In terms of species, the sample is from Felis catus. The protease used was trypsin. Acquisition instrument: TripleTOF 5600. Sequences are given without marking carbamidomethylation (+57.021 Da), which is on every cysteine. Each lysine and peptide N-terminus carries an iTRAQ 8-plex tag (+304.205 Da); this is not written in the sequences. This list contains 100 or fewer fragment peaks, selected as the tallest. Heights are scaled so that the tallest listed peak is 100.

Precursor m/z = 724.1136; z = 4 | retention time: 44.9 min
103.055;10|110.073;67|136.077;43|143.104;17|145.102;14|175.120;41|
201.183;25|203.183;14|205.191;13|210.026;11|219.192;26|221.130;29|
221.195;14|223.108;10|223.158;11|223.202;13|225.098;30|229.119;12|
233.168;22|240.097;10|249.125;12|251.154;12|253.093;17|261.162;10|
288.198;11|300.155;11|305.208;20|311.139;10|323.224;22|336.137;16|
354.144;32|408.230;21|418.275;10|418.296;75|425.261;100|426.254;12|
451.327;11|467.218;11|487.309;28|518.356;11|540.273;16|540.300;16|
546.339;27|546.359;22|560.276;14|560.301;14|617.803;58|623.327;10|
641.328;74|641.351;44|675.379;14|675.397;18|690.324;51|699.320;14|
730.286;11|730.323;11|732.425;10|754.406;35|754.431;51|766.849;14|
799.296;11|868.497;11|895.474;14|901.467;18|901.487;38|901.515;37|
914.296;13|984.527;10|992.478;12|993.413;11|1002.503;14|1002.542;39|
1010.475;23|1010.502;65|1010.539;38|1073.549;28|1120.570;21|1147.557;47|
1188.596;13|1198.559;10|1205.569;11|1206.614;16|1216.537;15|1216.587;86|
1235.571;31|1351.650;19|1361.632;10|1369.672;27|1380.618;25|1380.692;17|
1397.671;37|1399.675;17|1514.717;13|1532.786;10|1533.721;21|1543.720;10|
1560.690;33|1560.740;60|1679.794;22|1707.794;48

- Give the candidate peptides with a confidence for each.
  LQEGYDHSYYFIATFITDHIR (prob. 0.99)

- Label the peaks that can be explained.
  y3+ = 425.261; b8-H2O+ = 1216.587; b1+ = 418.296; y5+ = 641.328; H immonium = 110.073; b6+ = 1010.502; b10+ = 1560.740; b8++ = 617.803; y6+ = 754.431; b9-H2O++ = 690.324; b11+ = 1707.794; b7+ = 1147.557; Y immonium = 136.077; y1+ = 175.120; y8+ = 1002.542; y7+ = 901.487; b9+ = 1397.671; int. HS = 225.098; int. TF-CO = 221.130; a9+ = 1369.672; b9-NH3+ = 1380.618; a11+ = 1679.794; b2+ = 546.359; y3-NH3+ = 408.230; b20-NH3++ = 1351.650; b3+ = 675.397; int. DH = 253.093; b5+ = 895.474; int. TF = 249.125; y2+ = 288.198; a2+ = 518.356; int. YF = 311.139; y8-H2O+ = 984.527; b4+ = 732.425; y5-H2O+ = 623.327; b10-NH3+ = 1543.720

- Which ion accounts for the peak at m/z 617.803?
  Ion: b8++. m/z: 617.803. Corresponds to the first 8 residues (LQEGYDHS), charge 2+.

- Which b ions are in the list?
  b1, b2, b3, b4, b5, b6, b7, b8, b9, b10 and b11.